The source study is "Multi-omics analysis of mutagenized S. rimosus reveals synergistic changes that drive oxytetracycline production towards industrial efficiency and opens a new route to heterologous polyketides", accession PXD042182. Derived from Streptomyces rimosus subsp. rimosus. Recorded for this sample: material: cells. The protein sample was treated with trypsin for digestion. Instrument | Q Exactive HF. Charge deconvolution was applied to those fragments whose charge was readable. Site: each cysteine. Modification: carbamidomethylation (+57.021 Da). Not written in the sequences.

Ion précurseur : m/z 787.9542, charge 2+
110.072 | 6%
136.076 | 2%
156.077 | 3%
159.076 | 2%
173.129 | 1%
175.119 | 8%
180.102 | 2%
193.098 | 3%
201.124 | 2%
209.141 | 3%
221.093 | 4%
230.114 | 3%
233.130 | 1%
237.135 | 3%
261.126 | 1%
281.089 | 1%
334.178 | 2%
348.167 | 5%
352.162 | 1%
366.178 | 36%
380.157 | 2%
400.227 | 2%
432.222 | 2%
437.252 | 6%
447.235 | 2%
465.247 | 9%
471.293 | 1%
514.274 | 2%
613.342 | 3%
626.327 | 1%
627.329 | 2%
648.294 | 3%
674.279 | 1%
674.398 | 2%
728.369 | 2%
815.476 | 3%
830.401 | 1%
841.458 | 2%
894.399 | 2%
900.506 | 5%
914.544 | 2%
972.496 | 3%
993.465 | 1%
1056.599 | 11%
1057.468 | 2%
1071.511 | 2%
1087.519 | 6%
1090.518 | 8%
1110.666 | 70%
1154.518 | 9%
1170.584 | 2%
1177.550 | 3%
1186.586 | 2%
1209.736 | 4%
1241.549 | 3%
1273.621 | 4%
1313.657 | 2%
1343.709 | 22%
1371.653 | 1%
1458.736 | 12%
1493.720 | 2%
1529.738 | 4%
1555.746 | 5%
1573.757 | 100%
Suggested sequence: LDHVPVVAIVGQTAR (90%)
Mods: none
Monoisotopic mass: 1573.8940 Da
Error: -0.1 ppm
Intensity explained: 37%
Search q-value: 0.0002
Protein match: Thiamine pyrophosphate-containing protein YdaP (ydaP, A0ABY3YWH3)
Protein's organism: Streptomyces rimosus
Precursor neutral mass: 1573.894 Da
Order taken from the database: L1-H3, P5-V6, A8-A14
Assignments: 110.072 imm H; 175.119 y1; 201.124 a2; 348.167 b3-H2O; 352.162 internal DHV; 366.178 b3; 437.252 a4; 447.235 b4-H2O; 465.247 b4; 514.274 y5-H2O; 613.342 y6-H2O; 815.476 y8; 914.544 y9; 1110.666 y11; 1209.736 y12